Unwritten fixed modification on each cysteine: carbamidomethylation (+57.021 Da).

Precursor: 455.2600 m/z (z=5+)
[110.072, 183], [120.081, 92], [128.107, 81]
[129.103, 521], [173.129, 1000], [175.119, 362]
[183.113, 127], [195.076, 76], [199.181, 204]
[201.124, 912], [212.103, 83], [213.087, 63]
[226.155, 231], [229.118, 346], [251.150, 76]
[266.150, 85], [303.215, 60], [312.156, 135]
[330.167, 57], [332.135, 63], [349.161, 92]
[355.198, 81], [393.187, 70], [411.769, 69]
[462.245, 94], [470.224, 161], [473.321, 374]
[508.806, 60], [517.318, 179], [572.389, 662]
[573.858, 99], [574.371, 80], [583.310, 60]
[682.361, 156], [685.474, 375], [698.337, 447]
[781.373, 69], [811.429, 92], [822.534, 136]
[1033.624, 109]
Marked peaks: {"110.07": "immonium H", "175.12": "y1", "201.12": "a2", "212.10": "int PN", "226.16": "int PK", "229.12": "b2", "251.15": "int HL", "303.22": "y2", "312.16": "b3-H2O", "330.17": "b3", "349.16": "int PNH", "355.20": "int PKE", "411.77": "y7++", "462.25": "int LPNH", "470.22": "int PKED", "473.32": "y4", "508.81": "y9-NH3++", "517.32": "y9++", "572.39": "y5", "573.86": "y10++", "583.31": "int PKEDL", "685.47": "y6", "698.34": "int PKEDLD", "822.53": "y7", "1033.62": "y9"}
Shortlist:
1. VETVPKEDLDLPNHLVGLKR 99%
Intensity explained: 66% | Bonds covered: 10 of 19 | Protein match: DNA polymerase epsilon catalytic subunit A (POLE, Q07864) | Order not shown by the fragments: V1-E2, V4-D10, P12-N13, G17-L18

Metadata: Species of origin: Homo sapiens. Protein digestion was performed with trypsin. Fragment ions were generated by HCD.